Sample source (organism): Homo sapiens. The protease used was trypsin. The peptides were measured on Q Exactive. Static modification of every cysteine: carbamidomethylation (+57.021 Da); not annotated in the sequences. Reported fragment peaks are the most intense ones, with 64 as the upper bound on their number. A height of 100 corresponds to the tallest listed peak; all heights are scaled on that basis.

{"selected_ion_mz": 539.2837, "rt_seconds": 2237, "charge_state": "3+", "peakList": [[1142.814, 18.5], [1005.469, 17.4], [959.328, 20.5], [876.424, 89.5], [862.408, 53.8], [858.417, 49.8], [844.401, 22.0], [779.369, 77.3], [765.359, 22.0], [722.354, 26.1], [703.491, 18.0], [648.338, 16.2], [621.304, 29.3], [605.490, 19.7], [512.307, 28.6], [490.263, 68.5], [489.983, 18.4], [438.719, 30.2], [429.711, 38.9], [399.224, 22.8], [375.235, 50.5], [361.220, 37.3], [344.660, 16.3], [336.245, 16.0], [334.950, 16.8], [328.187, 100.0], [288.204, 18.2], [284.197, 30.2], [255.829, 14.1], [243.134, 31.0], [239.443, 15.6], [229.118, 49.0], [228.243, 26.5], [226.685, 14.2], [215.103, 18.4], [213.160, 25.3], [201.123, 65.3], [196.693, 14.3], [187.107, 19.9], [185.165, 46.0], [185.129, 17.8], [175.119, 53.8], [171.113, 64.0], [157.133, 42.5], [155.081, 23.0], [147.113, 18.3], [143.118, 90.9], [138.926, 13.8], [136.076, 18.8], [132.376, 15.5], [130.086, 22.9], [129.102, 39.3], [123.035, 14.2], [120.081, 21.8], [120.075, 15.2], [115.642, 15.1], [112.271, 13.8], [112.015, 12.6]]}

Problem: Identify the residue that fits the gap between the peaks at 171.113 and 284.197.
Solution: The spacing comes out at 113.084. That corresponds to leucine or isoleucine (L/I), residue mass 113.084.

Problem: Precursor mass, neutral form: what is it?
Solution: From (m/z − 1.00728) × 3 we get 1614.829 Da.

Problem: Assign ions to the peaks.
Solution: {"175.119": "y1+ +R", "288.204": "y2+ +I", "375.235": "y3+ +S", "490.263": "y4+ +D", "621.304": "y5+ +M", "722.354": "y6+ +T", "779.369": "y7+ +G", "876.424": "y8+ +P", "438.719": "y8++", "1005.469": "y9+ +E", "171.113": "b2+ +AV", "284.197": "b3+ +L", "858.417": "y8-H2O+", "429.711": "y8-H2O++", "143.118": "a2+", "155.081": "PG internal", "185.165": "VL-CO internal", "187.107": "VD-CO internal", "201.123": "SI internal", "213.160": "VL internal", "215.103": "VD internal", "229.118": "DL internal", "243.134": "LE internal", "328.187": "LVD internal"}

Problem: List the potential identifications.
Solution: AVLVDLEPGTMDSIR (99%)

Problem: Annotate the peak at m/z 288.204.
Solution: For m/z 288.204, the assignment is y2+: the last 2 residues (IR), charge 1+.